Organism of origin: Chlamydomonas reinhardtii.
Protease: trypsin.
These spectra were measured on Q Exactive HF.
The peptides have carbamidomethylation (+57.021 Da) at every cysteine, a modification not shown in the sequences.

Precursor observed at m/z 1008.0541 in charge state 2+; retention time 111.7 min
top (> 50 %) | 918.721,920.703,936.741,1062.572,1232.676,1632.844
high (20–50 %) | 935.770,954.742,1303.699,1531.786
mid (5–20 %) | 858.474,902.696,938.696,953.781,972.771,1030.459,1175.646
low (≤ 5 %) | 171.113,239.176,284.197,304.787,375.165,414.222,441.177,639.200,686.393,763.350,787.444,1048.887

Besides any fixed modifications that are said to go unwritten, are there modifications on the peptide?
Negative.

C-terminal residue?
Arginine, i.e. R.

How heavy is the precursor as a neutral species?
2014.094 Da, found by subtracting 1.00728 from the m/z and multiplying the difference by 2.

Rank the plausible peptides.
VAIVTGGNAGIGFATAQQLAR
Estimated confidence: 0.99

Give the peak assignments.
171.113 = b2 | 284.197 = b3 | 686.393 = y6 | 787.444 = y7 | 858.474 = y8 | 1062.572 = y10 | 1175.646 = y11 | 1232.676 = y12 | 1303.699 = y13 | 1531.786 = y16 | 1632.844 = y17